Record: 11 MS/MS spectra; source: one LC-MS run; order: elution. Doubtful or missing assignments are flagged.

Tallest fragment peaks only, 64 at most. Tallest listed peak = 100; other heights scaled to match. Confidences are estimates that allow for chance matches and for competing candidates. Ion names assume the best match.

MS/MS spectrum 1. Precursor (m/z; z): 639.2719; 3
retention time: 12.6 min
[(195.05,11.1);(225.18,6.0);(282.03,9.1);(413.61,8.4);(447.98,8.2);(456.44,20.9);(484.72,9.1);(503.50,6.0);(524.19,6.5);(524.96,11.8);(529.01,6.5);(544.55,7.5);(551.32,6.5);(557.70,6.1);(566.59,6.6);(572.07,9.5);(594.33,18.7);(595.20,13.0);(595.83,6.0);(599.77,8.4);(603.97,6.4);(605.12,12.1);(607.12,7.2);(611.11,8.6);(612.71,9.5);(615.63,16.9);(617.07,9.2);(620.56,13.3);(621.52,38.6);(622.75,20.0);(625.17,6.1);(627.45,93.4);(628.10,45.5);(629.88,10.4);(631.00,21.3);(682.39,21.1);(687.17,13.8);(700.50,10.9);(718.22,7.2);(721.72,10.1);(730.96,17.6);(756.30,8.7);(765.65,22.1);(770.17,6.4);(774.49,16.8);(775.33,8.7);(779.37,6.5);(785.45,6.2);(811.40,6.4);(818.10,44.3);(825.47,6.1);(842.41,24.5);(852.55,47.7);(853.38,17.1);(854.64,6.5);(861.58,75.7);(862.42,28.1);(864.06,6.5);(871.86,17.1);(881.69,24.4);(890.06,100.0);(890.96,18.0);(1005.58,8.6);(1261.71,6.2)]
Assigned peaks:
mz,ion
785.45,y7
842.41,y8
1005.58,y9
503.50,y9++
572.07,y10++
615.63,y11++
730.96,y14++
818.10,y16++
861.58,y17++
890.06,y18++
195.05,b2
282.03,b3
687.17,b8
566.59,b12++
825.47,y8-NH3
765.65,y15-H2O++
852.55,y17-H2O++
529.01,b11-H2O++
621.52,b13-H2O++
456.44,b10++ or b5
756.30,b15++ or b9-H2O
774.49,y15++ or b9
Suggested sequence: HGSSSGSSSHYGQH[+57.0215]GSGSR
Confidence: 60%
Observed mass: 1914.794 Da

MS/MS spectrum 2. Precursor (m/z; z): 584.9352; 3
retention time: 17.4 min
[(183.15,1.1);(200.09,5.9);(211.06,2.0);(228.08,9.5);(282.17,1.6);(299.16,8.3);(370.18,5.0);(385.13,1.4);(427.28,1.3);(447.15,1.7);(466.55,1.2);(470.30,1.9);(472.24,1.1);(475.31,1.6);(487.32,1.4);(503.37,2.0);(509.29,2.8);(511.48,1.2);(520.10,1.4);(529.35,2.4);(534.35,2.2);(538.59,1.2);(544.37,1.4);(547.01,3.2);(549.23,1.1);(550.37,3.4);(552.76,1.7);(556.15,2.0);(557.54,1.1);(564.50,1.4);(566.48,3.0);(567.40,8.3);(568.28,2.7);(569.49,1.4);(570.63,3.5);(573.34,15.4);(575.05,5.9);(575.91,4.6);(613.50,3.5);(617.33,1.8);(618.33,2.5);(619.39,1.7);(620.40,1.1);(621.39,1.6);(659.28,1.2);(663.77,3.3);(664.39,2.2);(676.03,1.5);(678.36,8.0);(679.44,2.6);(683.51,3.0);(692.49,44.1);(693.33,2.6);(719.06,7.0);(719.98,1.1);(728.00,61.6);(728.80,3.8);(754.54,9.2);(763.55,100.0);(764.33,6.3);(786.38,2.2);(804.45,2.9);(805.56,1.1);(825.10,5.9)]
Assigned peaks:
mz,ion
613.50,y10++
663.77,y11++
692.49,y12++
728.00,y13++
763.55,y14++
228.08,b2
299.16,b3
370.18,b4
754.54,y14-H2O++
200.09,a2
Suggested sequence: NLAAGTDEQH[+57.0215]PDSQGR
Confidence: 55%
Lower-ranked matches: NLAAGTDE[+57.0215]QHPDSQGR, 10%; NLAAGTD[+57.0215]EQHPDSQGR, 5%
The peaks do not settle the modification site.
Observed mass: 1751.784 Da

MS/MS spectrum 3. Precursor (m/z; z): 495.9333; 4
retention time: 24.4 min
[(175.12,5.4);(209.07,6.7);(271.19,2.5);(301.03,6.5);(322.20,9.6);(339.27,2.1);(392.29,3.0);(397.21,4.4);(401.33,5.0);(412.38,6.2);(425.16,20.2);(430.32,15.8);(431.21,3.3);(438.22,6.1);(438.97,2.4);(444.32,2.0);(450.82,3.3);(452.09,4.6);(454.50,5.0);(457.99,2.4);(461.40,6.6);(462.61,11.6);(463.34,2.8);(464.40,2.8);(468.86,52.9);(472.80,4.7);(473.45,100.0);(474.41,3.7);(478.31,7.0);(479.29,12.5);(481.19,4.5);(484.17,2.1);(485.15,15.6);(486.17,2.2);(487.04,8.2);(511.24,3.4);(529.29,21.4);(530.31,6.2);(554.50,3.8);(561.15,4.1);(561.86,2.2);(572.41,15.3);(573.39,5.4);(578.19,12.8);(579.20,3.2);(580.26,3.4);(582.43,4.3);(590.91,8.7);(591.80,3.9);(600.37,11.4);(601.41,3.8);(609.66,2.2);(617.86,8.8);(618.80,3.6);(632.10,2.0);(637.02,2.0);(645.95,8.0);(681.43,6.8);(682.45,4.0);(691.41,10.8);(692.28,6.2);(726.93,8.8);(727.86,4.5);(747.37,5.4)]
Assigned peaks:
mz,ion
430.32,y4
529.29,y5
600.37,y6
747.37,y7
468.86,y12+++
578.19,b5
617.86,b10++
691.41,b11++
726.93,b12++
431.21,y4 13C
530.31,y5 13C
579.20,b5 13C
601.41,y6 13C
Suggested sequence: C[+57.0215]C[+57.0215]AADDKEAC[+57.0215]FAVEGPK and an iron(III) ion in place of three protons (+52.911 Da), position not fixed by the fragments
Confidence: 90%
Observed mass: 1979.704 Da

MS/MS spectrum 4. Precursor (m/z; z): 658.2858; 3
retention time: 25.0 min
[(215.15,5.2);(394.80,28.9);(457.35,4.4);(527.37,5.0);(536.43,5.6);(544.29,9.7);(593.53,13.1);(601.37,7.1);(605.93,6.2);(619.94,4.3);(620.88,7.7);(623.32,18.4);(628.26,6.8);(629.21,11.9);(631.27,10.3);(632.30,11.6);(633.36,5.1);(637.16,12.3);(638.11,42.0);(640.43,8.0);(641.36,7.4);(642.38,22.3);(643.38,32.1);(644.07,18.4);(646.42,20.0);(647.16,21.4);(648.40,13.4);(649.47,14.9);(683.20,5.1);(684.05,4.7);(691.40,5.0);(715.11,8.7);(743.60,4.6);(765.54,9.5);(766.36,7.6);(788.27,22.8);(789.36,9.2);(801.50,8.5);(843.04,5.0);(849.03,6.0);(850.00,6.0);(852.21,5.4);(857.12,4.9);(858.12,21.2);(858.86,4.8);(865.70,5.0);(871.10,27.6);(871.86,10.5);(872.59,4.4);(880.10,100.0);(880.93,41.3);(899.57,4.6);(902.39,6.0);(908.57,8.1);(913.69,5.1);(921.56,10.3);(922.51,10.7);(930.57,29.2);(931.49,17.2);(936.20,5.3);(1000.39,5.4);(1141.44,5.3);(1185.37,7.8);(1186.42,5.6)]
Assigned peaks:
mz,ion
457.35,y4
544.29,y5
691.40,y6
788.27,y7
394.80,y7++
902.39,y8
637.16,y11++
765.54,y14++
880.10,y17++
930.57,y18++
215.15,b2
1000.39,b10
536.43,b11++
1185.37,b12
593.53,b12++
857.12,b17++
871.10,y17-H2O++
921.56,y18-H2O++
715.11,y13++ or b14++
789.36,y7 13C
1186.42,b12 13C
Suggested sequence: ITGTATGVDMANPM[+15.9949]SPVNK and an iron(III) ion in place of three protons (+52.911 Da), position not fixed by the fragments
Confidence: 90%
Observed mass: 1971.836 Da

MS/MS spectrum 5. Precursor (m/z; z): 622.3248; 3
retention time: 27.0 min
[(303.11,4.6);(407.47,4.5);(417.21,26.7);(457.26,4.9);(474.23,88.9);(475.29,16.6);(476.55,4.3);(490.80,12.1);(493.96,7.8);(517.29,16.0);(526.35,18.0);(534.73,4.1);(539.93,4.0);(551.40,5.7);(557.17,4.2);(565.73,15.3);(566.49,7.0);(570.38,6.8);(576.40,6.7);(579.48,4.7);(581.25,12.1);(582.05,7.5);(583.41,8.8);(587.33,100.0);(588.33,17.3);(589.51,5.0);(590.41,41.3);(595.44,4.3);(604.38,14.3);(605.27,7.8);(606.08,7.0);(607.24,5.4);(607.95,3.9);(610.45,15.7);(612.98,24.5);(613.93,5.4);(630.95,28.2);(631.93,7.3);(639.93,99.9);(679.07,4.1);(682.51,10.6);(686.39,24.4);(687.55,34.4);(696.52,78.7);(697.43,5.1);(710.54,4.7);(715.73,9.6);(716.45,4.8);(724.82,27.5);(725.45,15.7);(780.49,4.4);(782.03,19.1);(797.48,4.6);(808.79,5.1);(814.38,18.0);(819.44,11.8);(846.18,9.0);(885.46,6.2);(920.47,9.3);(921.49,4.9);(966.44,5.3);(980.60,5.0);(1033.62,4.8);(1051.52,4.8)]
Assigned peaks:
mz,ion
303.11,y2
417.21,y3
474.23,y4
587.33,y5
686.39,y6
885.46,y8
551.40,b5
780.49,b7
980.60,b9
490.80,b9++
1051.52,b10
526.35,b10++
590.41,b11++
639.93,b12++
696.52,b13++
724.82,b14++
782.03,b15++
846.18,b16++
517.29,b10-H2O++
581.25,b11-H2O++
630.95,b12-H2O++
687.55,b13-H2O++
814.38,y7 or y15++
475.29,y4 13C
588.33,y5 13C
Suggested sequence: THQALTQQ[+0.9840]AAQVIGNQR
Confidence: 80%
Lower-ranked matches: THQALTQ[+0.9840]QAAQVIGNQR, 15%
The peaks do not settle the modification site.
Observed mass: 1863.953 Da

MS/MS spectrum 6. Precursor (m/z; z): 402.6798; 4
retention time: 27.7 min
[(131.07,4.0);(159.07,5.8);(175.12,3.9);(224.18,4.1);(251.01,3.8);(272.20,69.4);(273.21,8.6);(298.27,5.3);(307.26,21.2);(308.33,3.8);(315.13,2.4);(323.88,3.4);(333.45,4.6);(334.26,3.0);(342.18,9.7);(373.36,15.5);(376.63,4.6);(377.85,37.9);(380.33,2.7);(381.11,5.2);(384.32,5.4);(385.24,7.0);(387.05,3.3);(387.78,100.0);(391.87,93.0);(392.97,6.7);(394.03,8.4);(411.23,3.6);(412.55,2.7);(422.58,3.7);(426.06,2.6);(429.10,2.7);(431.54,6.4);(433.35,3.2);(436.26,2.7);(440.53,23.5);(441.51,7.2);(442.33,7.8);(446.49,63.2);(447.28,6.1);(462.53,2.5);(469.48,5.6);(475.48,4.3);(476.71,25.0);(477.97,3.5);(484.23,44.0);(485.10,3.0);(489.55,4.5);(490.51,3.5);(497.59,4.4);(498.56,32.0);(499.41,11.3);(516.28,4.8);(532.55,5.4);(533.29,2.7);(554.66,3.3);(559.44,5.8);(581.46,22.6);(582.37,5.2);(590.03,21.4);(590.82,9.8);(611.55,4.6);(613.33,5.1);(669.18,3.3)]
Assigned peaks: no assignments
Suggested sequence: unassigned
Observed mass: 1606.690 Da

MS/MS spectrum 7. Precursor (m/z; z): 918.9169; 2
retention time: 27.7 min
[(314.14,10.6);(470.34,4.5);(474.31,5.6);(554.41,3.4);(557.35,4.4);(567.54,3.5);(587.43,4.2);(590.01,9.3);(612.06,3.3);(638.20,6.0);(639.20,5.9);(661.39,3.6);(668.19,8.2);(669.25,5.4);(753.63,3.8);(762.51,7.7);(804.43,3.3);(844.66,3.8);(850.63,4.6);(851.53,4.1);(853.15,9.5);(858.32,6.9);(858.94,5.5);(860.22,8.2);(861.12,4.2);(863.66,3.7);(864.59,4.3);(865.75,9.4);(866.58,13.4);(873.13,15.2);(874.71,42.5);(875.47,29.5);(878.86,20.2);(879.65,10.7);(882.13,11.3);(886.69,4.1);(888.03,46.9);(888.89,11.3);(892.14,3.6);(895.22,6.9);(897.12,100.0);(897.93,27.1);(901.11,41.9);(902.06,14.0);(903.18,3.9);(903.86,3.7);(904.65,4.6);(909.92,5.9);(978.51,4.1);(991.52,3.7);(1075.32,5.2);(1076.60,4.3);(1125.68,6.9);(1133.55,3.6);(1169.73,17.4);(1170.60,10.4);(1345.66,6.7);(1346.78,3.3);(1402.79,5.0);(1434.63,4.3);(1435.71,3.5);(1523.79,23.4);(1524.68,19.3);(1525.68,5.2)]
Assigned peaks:
mz,ion
661.39,y7
762.51,y8
1169.73,y13
1523.79,y16
314.14,b3
668.19,b6
1075.32,b11
804.43,b8-H2O
909.92,precursor-H2O++
1170.60,y13 13C
1524.68,y16 13C
Suggested sequence: VVDVSDPGGPVTAAVSTGR + an iron(III) ion in place of three protons (+52.911 Da) (site open)
Confidence: 40%
Observed mass: 1835.819 Da

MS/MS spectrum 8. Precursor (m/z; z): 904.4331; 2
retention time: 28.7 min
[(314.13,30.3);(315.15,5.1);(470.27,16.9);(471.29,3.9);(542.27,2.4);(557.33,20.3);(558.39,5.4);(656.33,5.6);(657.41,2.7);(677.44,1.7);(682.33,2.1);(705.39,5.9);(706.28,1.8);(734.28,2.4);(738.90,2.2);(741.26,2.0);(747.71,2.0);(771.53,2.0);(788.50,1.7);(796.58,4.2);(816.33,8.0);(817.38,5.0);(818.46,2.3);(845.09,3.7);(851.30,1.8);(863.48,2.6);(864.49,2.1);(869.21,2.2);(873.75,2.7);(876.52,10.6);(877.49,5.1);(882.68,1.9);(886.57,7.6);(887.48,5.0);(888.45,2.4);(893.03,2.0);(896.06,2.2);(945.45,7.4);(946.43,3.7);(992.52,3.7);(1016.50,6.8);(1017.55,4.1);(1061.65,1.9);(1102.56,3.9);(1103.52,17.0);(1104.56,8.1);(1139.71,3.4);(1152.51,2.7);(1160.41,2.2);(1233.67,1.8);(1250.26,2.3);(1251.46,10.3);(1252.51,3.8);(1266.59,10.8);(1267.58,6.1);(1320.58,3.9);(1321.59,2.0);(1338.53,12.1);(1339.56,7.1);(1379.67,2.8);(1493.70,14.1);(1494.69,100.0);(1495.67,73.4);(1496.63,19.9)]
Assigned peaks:
mz,ion
314.13,y3
470.27,y4
557.33,y5
656.33,y6
816.33,y7
945.45,y8
1016.50,y9
1103.52,y10
1266.59,y11
1379.67,y12
542.27,b5
705.39,b6
863.48,b8
992.52,b9
1152.51,b10
1251.46,b11
1338.53,b12
1494.69,b13
1320.58,b12-H2O
471.29,y4 13C
558.39,y5 13C
657.41,y6 13C
706.28,b6 13C
817.38,y7 13C
946.43,y8 13C
1017.55,y9 13C
1104.56,y10 13C
1252.51,b11 13C
1267.58,y11 13C
1339.56,b12 13C
1495.67,b13 13C
Suggested sequence: LGEELYSAQ[+0.9840]C[+57.0215]VSRPPT
Confidence: 99%
Explained intensity: 75%
Bond coverage: 10 of 15
Observed mass: 1806.852 Da

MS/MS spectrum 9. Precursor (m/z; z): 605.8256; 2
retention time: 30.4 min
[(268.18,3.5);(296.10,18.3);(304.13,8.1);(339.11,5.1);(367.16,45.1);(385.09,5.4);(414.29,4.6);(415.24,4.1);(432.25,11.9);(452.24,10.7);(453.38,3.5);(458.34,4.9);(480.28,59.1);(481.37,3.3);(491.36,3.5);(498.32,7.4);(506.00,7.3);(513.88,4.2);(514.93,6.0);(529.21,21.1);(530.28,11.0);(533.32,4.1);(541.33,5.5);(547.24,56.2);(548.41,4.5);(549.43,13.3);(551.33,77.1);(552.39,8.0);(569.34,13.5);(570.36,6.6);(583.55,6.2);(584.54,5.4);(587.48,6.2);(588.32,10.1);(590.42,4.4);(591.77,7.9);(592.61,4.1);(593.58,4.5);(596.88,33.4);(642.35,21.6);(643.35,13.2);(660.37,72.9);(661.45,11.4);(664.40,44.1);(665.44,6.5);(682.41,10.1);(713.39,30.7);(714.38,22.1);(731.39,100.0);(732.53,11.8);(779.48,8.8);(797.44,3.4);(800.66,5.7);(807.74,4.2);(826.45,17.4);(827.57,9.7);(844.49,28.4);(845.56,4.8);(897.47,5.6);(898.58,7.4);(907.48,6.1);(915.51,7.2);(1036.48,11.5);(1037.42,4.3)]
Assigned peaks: no assignments
Suggested sequence: not identified
Observed mass: 1209.637 Da

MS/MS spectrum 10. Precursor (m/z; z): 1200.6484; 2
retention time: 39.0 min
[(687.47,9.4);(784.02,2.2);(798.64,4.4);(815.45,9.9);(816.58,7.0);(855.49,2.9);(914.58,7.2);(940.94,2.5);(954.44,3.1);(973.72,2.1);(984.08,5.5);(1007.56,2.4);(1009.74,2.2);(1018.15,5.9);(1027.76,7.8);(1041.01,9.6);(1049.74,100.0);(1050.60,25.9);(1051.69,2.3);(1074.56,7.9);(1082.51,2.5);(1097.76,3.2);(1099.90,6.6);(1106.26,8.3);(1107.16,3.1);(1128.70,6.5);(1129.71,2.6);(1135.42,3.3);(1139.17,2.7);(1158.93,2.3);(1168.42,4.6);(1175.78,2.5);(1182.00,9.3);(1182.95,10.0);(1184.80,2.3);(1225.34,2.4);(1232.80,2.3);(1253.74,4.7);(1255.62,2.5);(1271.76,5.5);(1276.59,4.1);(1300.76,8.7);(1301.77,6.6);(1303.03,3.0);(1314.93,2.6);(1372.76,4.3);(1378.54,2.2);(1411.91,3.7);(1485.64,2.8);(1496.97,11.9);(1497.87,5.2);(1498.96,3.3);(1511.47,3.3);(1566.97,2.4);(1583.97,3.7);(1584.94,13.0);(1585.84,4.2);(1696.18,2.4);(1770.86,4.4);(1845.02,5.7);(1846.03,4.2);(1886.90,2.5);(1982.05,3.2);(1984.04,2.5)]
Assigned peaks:
mz,ion
687.47,y7
815.45,y8
914.58,y9
1027.76,y10
1128.70,y11
1300.76,y13
1496.97,y15
1583.97,y16
1845.02,y19
1049.74,y22++
1106.26,y23++
1271.76,b14
1372.76,b15
1485.64,b16
1584.94,b17
1982.05,b21
1009.74,y10-H2O
1984.04,y21-NH3
1253.74,b14-H2O
1041.01,y22-H2O++ or y22-NH3++
1182.95,y12-NH3 or b13-H2O
1129.71,y11 13C
1301.77,y13 13C
1497.87,y15 13C
1585.84,b17 13C
1846.03,y19 13C
Suggested sequence: STLPGVGGM[+15.9949]SPVTATLVQGLVTAAR picked at isotope +1
Confidence: 99%
Explained intensity: 62%
Bond coverage: 12 of 24
Observed mass: 2399.282 Da (M+1 peak)

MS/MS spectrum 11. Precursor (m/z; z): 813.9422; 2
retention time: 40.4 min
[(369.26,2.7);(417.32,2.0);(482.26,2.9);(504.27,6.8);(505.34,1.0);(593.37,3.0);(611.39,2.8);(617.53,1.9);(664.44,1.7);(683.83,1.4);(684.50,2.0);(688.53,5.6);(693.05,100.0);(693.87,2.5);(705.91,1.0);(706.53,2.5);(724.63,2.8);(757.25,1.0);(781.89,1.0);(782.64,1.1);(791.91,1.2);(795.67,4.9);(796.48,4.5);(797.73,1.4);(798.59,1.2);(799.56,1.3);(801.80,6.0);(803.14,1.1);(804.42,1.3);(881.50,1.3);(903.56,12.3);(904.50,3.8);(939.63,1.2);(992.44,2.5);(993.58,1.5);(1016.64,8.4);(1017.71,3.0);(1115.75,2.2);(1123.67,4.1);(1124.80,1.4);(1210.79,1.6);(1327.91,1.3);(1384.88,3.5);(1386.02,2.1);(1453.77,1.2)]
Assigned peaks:
mz,ion
417.32,y3
504.27,y4
688.53,y6
903.56,y8
1016.64,y9
1115.75,y10
611.39,b5
724.63,b6
1123.67,b10
593.37,b5-H2O
706.53,b6-H2O
992.44,b9-H2O
369.26,a3
505.34,y4 13C
904.50,y8 13C
1017.71,y9 13C
1124.80,b10 13C
Suggested sequence: [+57.0215]-EIPDVISQALSELR
Confidence: 45%
Lower-ranked matches: EIPD[+57.0215]VISQALSELR, 25%
The peaks do not settle the modification site.
Observed mass: 1625.870 Da

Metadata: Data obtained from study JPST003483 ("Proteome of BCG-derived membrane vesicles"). The origin of the sample is Mycobacterium tuberculosis variant bovis BCG. Vesicle proteins (10 µg) separated by 12% SDS-PAGE, Coomassie stained, 4 gel pieces per lane excised, reduced, alkylated, trypsin in-gel digested; nanoLC-MS/MS on Orbitrap Velos Pro with Advance UHPLC. Conditions of this sample: strain: BCG; material: membrane vesicles; extract: SDS-PAGE in-gel tryptic digest. Proteins were cut into peptides with trypsin. Recorded on LTQ Orbitrap Velos Pro. Low-resolution MS/MS; allow 0.5 m/z on fragment masses.